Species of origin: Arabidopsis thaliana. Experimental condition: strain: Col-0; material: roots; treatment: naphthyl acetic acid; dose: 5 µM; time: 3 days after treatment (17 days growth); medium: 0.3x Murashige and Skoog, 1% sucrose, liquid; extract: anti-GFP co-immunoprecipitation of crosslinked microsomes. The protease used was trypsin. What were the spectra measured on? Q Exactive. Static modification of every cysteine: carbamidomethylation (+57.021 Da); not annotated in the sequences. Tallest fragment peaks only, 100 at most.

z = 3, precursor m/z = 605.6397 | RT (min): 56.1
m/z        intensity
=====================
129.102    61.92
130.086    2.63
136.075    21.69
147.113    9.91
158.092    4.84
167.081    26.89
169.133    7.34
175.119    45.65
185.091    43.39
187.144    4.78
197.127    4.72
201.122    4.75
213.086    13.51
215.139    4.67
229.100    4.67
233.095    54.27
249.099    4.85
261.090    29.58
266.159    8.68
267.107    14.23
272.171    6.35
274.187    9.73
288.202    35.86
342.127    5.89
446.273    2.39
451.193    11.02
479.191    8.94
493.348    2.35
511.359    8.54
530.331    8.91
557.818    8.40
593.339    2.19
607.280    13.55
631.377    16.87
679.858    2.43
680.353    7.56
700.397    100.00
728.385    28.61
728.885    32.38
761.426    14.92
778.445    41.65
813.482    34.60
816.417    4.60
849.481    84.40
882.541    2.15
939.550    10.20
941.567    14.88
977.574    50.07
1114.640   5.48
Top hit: EMVPDEHKAFTLELR [high]
Chemical formula: C80H127N21O25S
Calculated monoisotopic mass: 1813.9033 Da
Precursor mass error: -3.3 ppm
Observed mass: 1813.897 Da
Identified fragments:
y7 849.48
a2 233.10
y8 977.57
y1 175.12
internal PD-CO 185.09
y6 778.45
y2 288.20
y12++ isotope 728.89
b2 261.09
y12++ 728.39
y5 631.38
y6-NH3 761.43
internal EH 267.11
internal PDEHK 607.28
internal PD 213.09
internal PDEH 479.19
y4 530.33
internal HK 266.16
y9++ 557.82
internal VP-CO 169.13
internal PDE 342.13
y9 1114.64
internal EH-H2O 249.10
y1-NH3 158.09
internal TL-CO 187.14
internal VP 197.13
internal TL 215.14
y11++ 679.86